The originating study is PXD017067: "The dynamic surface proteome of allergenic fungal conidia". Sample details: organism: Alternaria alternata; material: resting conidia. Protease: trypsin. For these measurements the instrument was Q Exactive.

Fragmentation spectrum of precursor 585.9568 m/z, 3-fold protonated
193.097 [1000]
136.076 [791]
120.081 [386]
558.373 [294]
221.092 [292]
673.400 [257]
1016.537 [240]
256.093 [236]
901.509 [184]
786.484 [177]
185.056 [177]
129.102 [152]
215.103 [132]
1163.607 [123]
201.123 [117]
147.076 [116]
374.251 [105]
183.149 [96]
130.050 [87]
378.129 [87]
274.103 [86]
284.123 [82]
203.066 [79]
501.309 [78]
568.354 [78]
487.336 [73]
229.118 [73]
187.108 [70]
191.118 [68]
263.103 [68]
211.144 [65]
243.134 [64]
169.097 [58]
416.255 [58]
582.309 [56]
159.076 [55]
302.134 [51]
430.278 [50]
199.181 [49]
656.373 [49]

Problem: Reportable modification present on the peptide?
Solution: Modifications to report: none.

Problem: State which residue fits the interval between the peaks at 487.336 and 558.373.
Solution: It works out to 71.037, which fits alanine (A) (residue mass 71.037).

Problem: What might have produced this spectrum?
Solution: GYVDSAFDDLDAIRAK
Assignment confidence: 99%
Also possible: none found

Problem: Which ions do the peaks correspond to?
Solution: y3+ +RAK 374.251, y4+ +I 487.336, y5+ +A 558.373, y6+ +D 673.400, y7+ +L 786.484, y8+ +D 901.509, y9+ +D 1016.537, y10+ +F 1163.607, y10++ 582.309, b2+ +GY 221.092, y1-H2O+ 129.102, y2-NH3+ 201.123, y6-NH3+ 656.373, a2+ 193.097, int(SA) 159.076, int(DS-H2O) 185.056, int(VD-CO) 187.108, int(DS) 203.066, int(VD) 215.103, int(DL) 229.118, int(DSA-H2O) 256.093, int(FD) 263.103, int(DSA) 274.103, int(VDS-H2O) 284.123, int(VDS) 302.134, int(FDD) 378.129, imm(F) 120.081, imm(Y) 136.076